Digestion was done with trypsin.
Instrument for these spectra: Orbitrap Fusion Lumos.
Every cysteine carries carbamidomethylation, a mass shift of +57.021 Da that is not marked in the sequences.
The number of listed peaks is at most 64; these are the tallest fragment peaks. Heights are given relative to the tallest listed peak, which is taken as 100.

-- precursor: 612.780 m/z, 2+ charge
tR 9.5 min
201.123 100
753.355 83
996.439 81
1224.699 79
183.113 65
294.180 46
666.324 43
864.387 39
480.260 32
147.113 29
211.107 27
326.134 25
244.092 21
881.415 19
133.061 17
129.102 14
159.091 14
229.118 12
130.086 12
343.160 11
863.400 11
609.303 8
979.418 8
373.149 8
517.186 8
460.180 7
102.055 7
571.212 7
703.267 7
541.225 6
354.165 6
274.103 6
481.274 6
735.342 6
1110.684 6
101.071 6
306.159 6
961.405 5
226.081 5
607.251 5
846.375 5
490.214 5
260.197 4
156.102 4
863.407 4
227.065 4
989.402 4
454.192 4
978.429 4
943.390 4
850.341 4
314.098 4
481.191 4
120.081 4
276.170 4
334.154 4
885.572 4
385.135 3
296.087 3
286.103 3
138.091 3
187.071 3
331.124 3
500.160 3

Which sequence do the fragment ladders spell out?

Converting the precursor at m/z 612.780 (2+) to neutral mass gives 1223.545 Da.

Stepping through the y ions from the C-terminus, beginning from water plus a proton (19.018):
y1 147.113: +128.095 = K
y2 294.180: +147.067 = F
y3 480.260: +186.080 = W
y4 609.303: +129.043 = E
y5 666.324: +57.021 = G
y6 753.355: +87.031 = S
y7 881.415: +128.060 = Q
y8 996.439: +115.024 = D
From the final y ion to the full peptide (MH+): 228.11 = a gap, perhaps D + L/I, or E + V

Reading, N- to C-terminus: [228.11 Da]DQSGEWFK (unresolved stretches are given as masses).

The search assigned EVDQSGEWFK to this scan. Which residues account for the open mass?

EV weighs 228.111, for the gap of 228.11.
The whole peptide comes to 1223.546 Da, against 1223.545 measured.

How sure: very high
Marked peaks:
mz,ion
101.07,imm. Q
102.06,a(1)
120.08,imm. F
129.10,y(1)-H2O
130.09,y(1)-NH3
147.11,y(1)
159.09,imm. W
187.07,internal-GE
201.12,a(2)
211.11,b(2)-H2O
229.12,b(2)
244.09,internal-DQ
274.10,internal-SGE
276.17,y(2)-H2O
294.18,y(2)
306.16,internal-WF-CO
326.13,b(3)-H2O
331.12,internal-DQS
334.15,internal-WF
343.16,internal-VDQ
373.15,internal-GEW
454.19,b(4)-H2O
460.18,internal-SGEW
480.26,y(3)
490.21,y(8)-NH3(2+)
541.23,b(5)-H2O
609.30,y(4)
666.32,y(5)
735.34,y(6)-H2O
753.36,y(6)
863.41,y(7)-H2O
864.39,y(7)-NH3
881.42,y(7)
978.43,y(8)-H2O
979.42,y(8)-NH3
996.44,y(8)